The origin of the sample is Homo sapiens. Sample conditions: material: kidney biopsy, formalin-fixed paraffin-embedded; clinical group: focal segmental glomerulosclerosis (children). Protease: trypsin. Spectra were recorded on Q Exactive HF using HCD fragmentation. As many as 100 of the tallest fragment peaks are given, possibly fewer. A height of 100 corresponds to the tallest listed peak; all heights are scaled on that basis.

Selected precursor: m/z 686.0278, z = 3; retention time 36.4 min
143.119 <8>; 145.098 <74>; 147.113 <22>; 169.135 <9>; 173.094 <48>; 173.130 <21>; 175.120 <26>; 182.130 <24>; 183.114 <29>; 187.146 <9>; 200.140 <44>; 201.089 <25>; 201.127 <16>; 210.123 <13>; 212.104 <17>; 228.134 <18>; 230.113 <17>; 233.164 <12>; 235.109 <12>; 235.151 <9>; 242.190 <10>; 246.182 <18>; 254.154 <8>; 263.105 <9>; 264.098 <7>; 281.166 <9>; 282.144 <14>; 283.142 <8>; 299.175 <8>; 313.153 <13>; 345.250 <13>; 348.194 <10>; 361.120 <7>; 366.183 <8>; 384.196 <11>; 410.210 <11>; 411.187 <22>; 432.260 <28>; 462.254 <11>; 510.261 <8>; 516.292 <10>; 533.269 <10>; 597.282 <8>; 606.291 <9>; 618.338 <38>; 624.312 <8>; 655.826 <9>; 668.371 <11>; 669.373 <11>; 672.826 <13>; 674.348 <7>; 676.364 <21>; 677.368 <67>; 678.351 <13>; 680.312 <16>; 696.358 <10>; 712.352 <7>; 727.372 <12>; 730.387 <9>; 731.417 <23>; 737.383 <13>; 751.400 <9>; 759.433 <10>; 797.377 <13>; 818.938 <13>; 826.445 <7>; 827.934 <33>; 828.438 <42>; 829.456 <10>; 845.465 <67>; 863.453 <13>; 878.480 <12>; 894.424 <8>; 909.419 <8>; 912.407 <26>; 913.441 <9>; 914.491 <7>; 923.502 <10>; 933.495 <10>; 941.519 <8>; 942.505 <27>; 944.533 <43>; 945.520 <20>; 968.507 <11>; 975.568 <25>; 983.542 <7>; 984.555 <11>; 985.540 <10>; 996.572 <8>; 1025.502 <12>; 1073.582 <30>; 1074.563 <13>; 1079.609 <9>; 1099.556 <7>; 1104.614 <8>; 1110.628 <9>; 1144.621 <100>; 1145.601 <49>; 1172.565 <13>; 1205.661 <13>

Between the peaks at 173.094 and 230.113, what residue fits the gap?
Difference 57.019, in line with glycine (G) (residue mass 57.021).

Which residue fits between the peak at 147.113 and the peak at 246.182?
Difference 99.069, in line with valine (V) (residue mass 99.068).

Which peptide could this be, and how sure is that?
TAGTAPSGAHTEPWTFVVVK
Match confidence: 99%

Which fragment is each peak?
a2 (145.098); y1 (147.113); b2 (173.094); y3²⁺ (173.130); b3-H2O (212.104); b3 (230.113); y2 (246.182); b4-H2O (313.153); y3 (345.250); int TFV (348.194); y13-NH3²⁺ (727.372); y15-H2O²⁺ (818.938); y15²⁺ (827.934); y15²⁺ 13C (828.438); y16²⁺ (863.453); y18-H2O²⁺ (933.495); y18²⁺ (942.505); y8 (975.568); y9 (1104.614); y10 (1205.661)

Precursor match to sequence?
The calculated m/z comes out at 686.0215, for an error of +9.2 ppm.

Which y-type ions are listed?
y1, y2, y3, y8, y9, y10, y15, y16 and y18.